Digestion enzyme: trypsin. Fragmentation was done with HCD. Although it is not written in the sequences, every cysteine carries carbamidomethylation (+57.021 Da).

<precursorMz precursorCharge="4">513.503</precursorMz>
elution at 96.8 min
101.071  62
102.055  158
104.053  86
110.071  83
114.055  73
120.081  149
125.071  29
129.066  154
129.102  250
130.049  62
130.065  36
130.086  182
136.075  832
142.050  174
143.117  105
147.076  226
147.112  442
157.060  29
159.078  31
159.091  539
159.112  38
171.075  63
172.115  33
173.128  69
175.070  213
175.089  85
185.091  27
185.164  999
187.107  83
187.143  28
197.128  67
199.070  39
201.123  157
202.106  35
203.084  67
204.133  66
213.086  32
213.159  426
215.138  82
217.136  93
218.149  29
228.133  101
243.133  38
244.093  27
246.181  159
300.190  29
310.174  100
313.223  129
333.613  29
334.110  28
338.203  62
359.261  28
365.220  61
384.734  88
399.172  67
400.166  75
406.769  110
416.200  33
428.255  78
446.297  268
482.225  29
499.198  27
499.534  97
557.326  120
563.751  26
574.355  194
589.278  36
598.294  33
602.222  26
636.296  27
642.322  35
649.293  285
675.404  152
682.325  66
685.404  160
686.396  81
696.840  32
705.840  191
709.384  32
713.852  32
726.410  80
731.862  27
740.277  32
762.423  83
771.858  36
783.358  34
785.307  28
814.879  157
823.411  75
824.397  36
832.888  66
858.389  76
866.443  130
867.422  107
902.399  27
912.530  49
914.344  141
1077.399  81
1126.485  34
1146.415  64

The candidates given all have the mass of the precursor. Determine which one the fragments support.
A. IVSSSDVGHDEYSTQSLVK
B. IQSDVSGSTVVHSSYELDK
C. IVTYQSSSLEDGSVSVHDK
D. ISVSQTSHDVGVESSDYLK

A, namely IVSSSDVGHDEYSTQSLVK. Matched b and y ion counts: 16 for A, 1 for B, 2 for C and 6 for D.

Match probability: 0.99
Ions assigned: 101.071: immonium Q | 102.055: immonium E | 110.071: immonium H | 129.102: y1-H2O | 130.086: y1-NH3 | 136.075: immonium Y | 147.076: internal-SS-CO | 147.112: y1 | 157.060: internal-SS-H2O | 159.112: internal-VS-CO | 173.128: internal-SL-CO | 175.070: internal-SS | 185.164: a2 | 187.107: internal-VS | 201.123: internal-SL | 213.159: b2 | 215.138: y4-NH3²⁺ | 246.181: y2 | 300.190: b3 | 338.203: y6²⁺ | 359.261: y3 | 446.297: y4 | 557.326: y5-NH3 | 563.751: b11²⁺ | 574.355: y5 | 589.278: b6 | 675.404: y6 | 682.325: y12²⁺ | 731.862: y13²⁺ | 762.423: y7 | 832.888: y15²⁺ | 1126.485: b11